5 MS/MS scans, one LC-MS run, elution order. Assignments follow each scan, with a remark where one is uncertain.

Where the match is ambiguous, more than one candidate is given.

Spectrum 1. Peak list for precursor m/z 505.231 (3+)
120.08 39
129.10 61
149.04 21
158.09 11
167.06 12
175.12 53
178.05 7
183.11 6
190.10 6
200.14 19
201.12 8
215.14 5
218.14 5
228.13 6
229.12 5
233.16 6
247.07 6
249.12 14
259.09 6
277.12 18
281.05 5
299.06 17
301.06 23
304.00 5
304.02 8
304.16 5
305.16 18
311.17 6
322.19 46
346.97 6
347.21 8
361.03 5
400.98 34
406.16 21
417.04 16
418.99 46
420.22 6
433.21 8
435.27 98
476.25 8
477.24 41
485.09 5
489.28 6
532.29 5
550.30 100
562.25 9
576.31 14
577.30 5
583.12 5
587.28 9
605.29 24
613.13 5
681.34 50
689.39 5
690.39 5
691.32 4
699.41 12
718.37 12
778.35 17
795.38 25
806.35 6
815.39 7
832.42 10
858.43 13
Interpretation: SDIDEIVLVGGSTR + an iron(III) ion in place of three protons (+52.911 Da) (site open) 40%
Annotation:
mz,ion
175.12,y_1
477.24,y_5
576.31,y_6
158.09,y_1-17
420.22,y_4
613.13,b_5
689.39,y_7

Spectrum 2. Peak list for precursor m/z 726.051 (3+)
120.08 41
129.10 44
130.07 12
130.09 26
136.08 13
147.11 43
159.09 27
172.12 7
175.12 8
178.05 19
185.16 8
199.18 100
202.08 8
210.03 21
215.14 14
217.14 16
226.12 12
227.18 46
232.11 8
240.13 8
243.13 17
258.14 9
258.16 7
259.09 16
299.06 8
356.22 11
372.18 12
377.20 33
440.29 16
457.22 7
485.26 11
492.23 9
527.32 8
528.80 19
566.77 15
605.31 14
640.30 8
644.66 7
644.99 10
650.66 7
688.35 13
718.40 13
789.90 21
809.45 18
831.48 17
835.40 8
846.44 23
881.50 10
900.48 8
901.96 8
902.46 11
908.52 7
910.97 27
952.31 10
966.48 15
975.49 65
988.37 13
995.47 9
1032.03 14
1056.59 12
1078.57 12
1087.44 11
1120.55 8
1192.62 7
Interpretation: LLEEIEEKNPQLIIDTEK and a sodium ion in place of a proton (+21.982 Da), position not fixed by the fragments 90%
Source protein: NACHT, LRR and PYD domains-containing protein 2 (NLRP2, Q9NX02)
Annotation:
mz,ion
199.18,a_2
975.49,y_16^2
227.18,b_2
129.10,y_1-18
147.11,y_1
377.20,y_3
910.97,y_15^2
130.09,y_1-17
846.44,y_14^2
789.90,y_13^2
528.80,y_9^2
831.48,y_7
243.13,int(LE)
259.09,int(EE)
966.48,y_16-18^2
605.31,y_5
1032.03,y_17^2
215.14,int(LE-28)
718.40,y_6
688.35,y_17^3
1056.59,y_9
226.12,int(PQ)
372.18,int(LEE)
485.26,b_4
356.22,b_3
902.46,y_15-17^2
258.14,y_2-18
492.23,y_4
900.48,b_15^2
901.96,y_15-18^2
1120.55,b_9
650.66,y_16^3

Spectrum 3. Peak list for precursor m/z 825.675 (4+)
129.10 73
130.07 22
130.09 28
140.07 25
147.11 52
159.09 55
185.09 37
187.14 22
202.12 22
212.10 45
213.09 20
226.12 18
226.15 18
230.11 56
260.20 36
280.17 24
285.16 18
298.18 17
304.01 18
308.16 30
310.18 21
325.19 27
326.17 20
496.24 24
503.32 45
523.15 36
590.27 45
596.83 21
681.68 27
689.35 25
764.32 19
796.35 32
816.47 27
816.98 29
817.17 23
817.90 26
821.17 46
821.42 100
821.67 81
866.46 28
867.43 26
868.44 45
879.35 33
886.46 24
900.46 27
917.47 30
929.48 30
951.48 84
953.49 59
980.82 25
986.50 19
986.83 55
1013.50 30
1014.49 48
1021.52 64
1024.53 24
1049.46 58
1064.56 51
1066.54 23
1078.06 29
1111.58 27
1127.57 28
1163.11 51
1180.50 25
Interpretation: QTIGNSCGTIGLIHAVANNQDKLGFEDGSVLK 90%
Source protein: Ubiquitin carboxyl-terminal hydrolase isozyme L1 (UCHL1, P09936)
Annotation:
mz,ion
821.42,prec-17^4
951.48,y_9
821.67,prec-17^4 iso1
129.10,y_1-18
1021.52,y_19^2
230.11,b_2
986.83,y_29^3 iso1
147.11,y_1
1163.11,y_22^2
1064.56,y_10
821.17,prec-18^4
503.32,y_5
212.10,b_2-18
260.20,y_2
929.48,y_27^3
917.47,y_17^2
1078.06,y_20^2
130.09,y_1-17
900.46,y_26^3
325.19,b_3-18
867.43,b_18-17^2
689.35,b_14-18^2
202.12,a_2
596.83,y_11^2
326.17,b_3-17
213.09,b_2-17
986.50,y_29^3
285.16,int(IGN)

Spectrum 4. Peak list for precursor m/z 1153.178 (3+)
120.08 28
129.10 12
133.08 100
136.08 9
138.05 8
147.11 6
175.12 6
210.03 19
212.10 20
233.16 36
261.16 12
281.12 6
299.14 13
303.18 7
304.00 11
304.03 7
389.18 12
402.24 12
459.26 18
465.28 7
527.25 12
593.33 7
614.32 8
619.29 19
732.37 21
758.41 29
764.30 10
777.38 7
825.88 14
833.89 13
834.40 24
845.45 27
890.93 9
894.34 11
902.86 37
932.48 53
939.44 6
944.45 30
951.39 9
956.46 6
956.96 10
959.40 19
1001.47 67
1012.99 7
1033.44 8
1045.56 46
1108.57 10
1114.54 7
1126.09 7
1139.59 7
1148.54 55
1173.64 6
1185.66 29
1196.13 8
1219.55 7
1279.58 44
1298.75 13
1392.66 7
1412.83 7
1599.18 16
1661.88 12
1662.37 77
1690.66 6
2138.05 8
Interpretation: LFPN(deam)SLDQTDMHGDSEYNIMFGPDIC(cam)GPGTK 40%; LFPNSLDQTDMHGDSEYN(deam)IMFGPDIC(cam)GPGTK 25%; LFPNSLDQTDMHGDSEYNIMFGPDIC(cam)GPGTK via the M+1 peak 10%; LFPNSLDQ(deam)TDMHGDSEYNIMFGPDIC(cam)GPGTK 5%
Annotation for the first candidate:
mz,ion
1001.47,y_10
1148.54,y_11
1279.58,y_12
233.16,a_2
944.45,y_9
120.08,Imm-F
732.37,y_7
212.10,int(GPG)
619.29,y_6
459.26,y_5
1599.18,y_29^2
129.10,y_1-18
402.24,y_4
261.16,b_2
136.08,Imm-Y
1033.44,b_18^2
1392.66,y_13
147.11,y_1

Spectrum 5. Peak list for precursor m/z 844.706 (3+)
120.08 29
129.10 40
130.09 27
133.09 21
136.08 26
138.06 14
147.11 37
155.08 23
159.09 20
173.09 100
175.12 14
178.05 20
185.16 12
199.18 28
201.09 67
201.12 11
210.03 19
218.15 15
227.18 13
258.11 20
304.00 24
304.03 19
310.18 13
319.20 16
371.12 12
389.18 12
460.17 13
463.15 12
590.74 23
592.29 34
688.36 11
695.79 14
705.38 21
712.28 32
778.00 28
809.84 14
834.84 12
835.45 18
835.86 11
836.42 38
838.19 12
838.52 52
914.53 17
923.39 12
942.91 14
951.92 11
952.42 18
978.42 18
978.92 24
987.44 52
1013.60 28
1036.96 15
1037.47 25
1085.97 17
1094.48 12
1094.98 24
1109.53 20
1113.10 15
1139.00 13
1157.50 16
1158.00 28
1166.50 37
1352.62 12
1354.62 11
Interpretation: AEGSDVANAVLDGADC(cam)IMLSGETAK, carrying a potassium ion in place of a proton (+37.956 Da) at an undetermined site 90%
Source protein: Pyruvate kinase PKM (PKM, P14618)
Annotation:
mz,ion
173.09,a_2
201.09,b_2
987.44,y_19^2
129.10,y_1-18
836.42,y_8
147.11,y_1
1166.50,y_23^2
592.29,y_6
1158.00,y_23-17^2
130.09,y_1-17
1037.47,y_20^2 iso1
978.92,y_19-17^2
1094.98,y_21^2 iso1
705.38,y_7
258.11,b_3
1109.53,y_10
952.42,y_18^2 iso1
978.42,y_19-18^2
1085.97,y_21-17^2
319.20,y_3
1157.50,y_23-18^2
1036.96,y_20^2
218.15,y_2
809.84,y_15^2
695.79,y_13^2
942.91,y_18-18^2
460.17,b_5
1094.48,y_21^2
389.18,int(MLSG)
951.92,y_18^2
201.12,y_2-17
688.36,y_7-17

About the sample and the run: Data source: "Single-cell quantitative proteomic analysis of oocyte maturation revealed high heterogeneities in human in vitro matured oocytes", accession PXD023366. The sample originates from Homo sapiens. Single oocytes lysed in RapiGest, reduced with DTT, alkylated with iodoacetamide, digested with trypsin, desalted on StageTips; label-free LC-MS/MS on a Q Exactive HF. Sample details: material: oocyte (single cell); time: germinal vesicle stage; treatment: none (immature). Cleaved with trypsin. Mass spectrometer: Q Exactive HF. Fragmentation method: HCD.